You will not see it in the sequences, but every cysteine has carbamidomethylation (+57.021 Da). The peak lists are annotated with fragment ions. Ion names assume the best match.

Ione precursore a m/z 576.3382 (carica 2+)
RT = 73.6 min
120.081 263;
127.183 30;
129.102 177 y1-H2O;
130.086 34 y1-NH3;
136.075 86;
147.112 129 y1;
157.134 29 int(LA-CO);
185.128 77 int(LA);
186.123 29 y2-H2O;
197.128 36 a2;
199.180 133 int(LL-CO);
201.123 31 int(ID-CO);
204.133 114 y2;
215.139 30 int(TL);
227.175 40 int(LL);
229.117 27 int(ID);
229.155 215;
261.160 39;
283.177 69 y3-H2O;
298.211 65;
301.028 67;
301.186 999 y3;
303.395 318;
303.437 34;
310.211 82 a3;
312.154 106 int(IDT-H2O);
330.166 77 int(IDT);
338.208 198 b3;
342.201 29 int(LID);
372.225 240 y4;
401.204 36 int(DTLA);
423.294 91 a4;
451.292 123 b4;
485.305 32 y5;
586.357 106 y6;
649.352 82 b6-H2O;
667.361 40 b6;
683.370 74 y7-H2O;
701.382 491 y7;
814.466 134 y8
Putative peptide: (-17.03)-QLLIDTLAPGK
Confidence: almost certain
Modifications: cyclisation to pyroglutamate on the N-terminus
Calculated mass: 1150.6598 Da
Precursor mass error: +1.8 ppm
Matched intensity: 78%
Backbone bonds with an ion: 8 of 10
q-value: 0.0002
From protein: Putative membrane protein C2G11.09 (AWC38_SpisGene786, A0A2B4T0B0)
Protein positions: 56-66
Protein's organism: Stylophora pistillata
Observed mass: 1150.662 Da
Order not shown by the fragments: Q1-L3

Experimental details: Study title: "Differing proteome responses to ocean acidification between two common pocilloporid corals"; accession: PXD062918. Material from Stylophora pistillata was analysed. Digestion enzyme: trypsin. Spectra were acquired by HCD fragmentation.